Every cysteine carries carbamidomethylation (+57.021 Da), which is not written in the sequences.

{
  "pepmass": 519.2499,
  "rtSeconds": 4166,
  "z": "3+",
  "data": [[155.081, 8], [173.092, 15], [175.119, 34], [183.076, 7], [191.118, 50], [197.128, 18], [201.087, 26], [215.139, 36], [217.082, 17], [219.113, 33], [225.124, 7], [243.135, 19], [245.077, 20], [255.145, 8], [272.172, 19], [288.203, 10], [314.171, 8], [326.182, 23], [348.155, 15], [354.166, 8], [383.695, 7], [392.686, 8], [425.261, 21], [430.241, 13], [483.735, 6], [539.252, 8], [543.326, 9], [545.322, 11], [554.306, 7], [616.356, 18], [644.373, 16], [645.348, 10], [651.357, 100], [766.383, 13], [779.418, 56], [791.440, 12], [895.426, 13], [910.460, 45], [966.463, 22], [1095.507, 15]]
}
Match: FAEIEAEDPEHIR (99%)
Share of listed intensity explained: 67% | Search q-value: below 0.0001 | From protein: Phosphoglycerate mutase family protein (SPO0404, Q5LWD8) | Location: 87-99 | Species: Ruegeria pomeroyi | Precursor neutral mass: 1554.728 Da | Residues the ladder does not order: F1-A2
Fragment assignments: 173.092 (internal-AE-CO), 175.119 (y1), 183.076 (internal-AE-H2O), 191.118 (a2), 201.087 (internal-AE), 215.139 (internal-EI-CO), 217.082 (internal-ED-CO), 219.113 (b2), 225.124 (internal-EI-H2O), 243.135 (internal-EI), 245.077 (internal-ED), 288.203 (y2), 314.171 (internal-AEI), 326.182 (y5++), 348.155 (b3), 383.695 (y6++), 425.261 (y3), 483.735 (y8++), 539.252 (y9-H2O++), 554.306 (y4), 651.357 (y5), 766.383 (y6), 895.426 (y7), 966.463 (y8), 1095.507 (y9)

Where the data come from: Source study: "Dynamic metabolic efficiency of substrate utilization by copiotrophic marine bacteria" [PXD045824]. The study covers Alteromonas macleodii and Ruegeria pomeroyi DSS-3. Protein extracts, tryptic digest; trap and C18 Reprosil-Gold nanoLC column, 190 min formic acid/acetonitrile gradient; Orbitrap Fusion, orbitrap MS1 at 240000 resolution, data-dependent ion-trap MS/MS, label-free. Sample conditions: strain: DSS-3; material: cells; medium: glucose + acetate. Digested with trypsin. The instrument used was Orbitrap Fusion.